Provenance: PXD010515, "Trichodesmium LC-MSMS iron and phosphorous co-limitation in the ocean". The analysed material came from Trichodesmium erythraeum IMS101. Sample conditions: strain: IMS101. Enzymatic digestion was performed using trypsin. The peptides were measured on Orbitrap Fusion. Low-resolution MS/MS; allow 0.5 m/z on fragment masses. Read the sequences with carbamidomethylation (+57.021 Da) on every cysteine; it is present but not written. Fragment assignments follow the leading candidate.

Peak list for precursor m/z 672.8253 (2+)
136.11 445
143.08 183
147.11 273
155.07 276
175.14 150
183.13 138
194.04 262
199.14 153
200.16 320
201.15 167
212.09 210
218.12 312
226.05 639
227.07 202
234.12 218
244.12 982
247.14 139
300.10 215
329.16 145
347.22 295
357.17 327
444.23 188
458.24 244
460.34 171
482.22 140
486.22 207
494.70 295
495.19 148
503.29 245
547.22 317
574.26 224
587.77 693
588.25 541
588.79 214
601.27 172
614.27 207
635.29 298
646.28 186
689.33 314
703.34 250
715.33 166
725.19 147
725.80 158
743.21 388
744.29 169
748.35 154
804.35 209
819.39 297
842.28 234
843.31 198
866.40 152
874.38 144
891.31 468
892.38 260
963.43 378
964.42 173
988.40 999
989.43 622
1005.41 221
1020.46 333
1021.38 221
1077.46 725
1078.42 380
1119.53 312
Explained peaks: [(147.11, "y1+ +K"), (503.29, "y4+ +QEV"), (689.33, "y5+ +W"), (804.35, "y6+ +D"), (891.31, "y7+ +S"), (988.40, "y8+ +P"), (494.70, "y8++"), (244.12, "b2+ +EN"), (357.17, "b3+ +L"), (842.28, "b7+"), (486.22, "y4-NH3+"), (874.38, "y7-NH3+"), (226.05, "b2-H2O+"), (329.16, "a3+"), (892.38, "y7+ iso1"), (989.43, "y8+ iso1")]
Top candidate: ENLPSDWQEVK
Confidence: confident, 99%
Molecular formula: C59H89N15O21
Calculated mass: 1343.6357 Da
Precursor error: +0.2 ppm
Explained intensity: 34%
Source protein: Tetratricopeptide repeat protein (Tery_3662, Q10YF0)
Residues: 83-93